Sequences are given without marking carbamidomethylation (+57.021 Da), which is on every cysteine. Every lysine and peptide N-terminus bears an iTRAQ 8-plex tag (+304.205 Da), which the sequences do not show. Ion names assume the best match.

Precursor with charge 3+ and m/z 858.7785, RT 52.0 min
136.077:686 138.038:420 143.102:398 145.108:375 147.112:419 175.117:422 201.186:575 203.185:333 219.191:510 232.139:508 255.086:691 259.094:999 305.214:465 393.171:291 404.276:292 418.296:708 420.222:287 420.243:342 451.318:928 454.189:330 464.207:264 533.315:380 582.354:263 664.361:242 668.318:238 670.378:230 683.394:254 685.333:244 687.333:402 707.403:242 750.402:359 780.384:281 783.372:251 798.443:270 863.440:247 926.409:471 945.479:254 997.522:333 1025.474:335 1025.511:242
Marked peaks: y1+ = 451.318; Y immonium = 136.077; b5+ = 926.409; whole tag = 305.214; b2+ = 533.315; b1+ = 420.243; y4+ = 798.443; y2+ = 582.354; y3+ = 683.394; b6+ = 1025.511; b3+ = 664.361
Assignment: DIMDM(+15.99)VLVTQYFDTMK
Match probability: 0.95
Modified residues: oxidation on M5
Formula: C100[13C]14H184N24[15N]2O34S3
Cleavages seen: 9 of 15
Residues the ladder does not order: D4-M5, L7-F12

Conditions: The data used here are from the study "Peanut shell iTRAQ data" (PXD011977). The sample originates from Arachis hypogaea. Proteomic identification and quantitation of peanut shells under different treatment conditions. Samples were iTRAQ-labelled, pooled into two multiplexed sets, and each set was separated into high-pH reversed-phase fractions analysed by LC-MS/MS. Recorded for this sample: run type: fraction series; material: shell; extract: high-pH reversed-phase peptide fraction; itraq channels: mixed treatment conditions. Enzymatic digestion was performed using trypsin. Which instrument? TripleTOF 5600.